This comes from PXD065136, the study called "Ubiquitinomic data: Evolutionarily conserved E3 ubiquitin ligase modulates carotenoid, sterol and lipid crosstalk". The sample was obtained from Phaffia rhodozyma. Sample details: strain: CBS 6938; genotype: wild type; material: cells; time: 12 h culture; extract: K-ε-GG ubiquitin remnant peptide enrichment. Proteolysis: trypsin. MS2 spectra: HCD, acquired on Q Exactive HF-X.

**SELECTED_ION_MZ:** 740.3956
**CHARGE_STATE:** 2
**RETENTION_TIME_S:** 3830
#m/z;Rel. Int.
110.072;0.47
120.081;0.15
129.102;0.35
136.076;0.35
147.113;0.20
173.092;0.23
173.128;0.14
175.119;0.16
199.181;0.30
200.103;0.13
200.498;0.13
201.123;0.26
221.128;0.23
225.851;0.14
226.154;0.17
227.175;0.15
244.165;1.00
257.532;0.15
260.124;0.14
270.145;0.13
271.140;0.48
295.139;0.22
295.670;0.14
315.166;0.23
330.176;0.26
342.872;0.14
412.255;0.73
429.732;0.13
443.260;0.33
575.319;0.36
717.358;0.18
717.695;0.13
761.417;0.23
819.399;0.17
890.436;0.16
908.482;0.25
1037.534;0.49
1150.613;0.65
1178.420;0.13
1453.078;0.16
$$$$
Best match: SK[GG]LEFSVYPAPK
Probability correct: 0.99
Chemical formula: C69H106N16O20
Mass error: -0.2 ppm
Intensity explained: 52%
Bonds covered: 8 of 11
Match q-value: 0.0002
Species: Phaffia rhodozyma
Observed mass: 1478.777 Da
Stretches of unproven order: S1-K2, S6-V7, P9-A10
Peak assignments:
244.165,y2
412.255,y4
1150.613,y10
1037.534,y9
575.319,y5
129.102,y1-H2O
136.076,Imm-Y
443.260,b3
330.176,b2
908.482,y8
761.417,y7
147.113,y1
226.154,y2-H2O
120.081,Imm-F